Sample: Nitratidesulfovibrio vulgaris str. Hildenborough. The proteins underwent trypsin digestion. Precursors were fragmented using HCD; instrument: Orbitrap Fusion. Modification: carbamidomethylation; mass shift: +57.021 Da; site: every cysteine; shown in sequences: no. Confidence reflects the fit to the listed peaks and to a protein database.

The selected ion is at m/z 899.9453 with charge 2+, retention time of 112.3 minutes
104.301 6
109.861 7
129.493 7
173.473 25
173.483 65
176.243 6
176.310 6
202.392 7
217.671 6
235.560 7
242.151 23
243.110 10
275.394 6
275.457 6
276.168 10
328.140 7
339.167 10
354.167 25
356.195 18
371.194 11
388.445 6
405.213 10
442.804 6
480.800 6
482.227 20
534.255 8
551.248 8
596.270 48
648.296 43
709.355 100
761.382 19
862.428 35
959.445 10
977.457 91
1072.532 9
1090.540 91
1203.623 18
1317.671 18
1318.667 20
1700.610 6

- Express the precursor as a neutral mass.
  Mass (neutral) 1797.876 Da, computed as (m/z − 1.00728) × 2.

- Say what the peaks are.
  709.355 (b6); 1090.540 (y9); 977.457 (y8); 596.270 (b5); 648.296 (y5); 862.428 (y7); 354.167 (b3); 242.151 (internal LQ); 1318.667 (y11 M+1); 482.227 (b4); 761.382 (y6); 356.195 (internal LQN); 1317.671 (y11); 1203.623 (y10); 371.194 (internal ELQ); 276.168 (y2); 243.110 (internal QN); 959.445 (y8-18); 405.213 (y3); 1072.532 (y9-18); 534.255 (y4)

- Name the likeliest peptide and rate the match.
  [Gln->pyro-Glu]-QELQNLLDTLNEETR (99%)

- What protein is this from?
  Type I secretion outer membrane protein, TolC family (DVU_1013, Q72DB6), residues 342 to 356.

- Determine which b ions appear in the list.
  b3, b4, b5 and b6.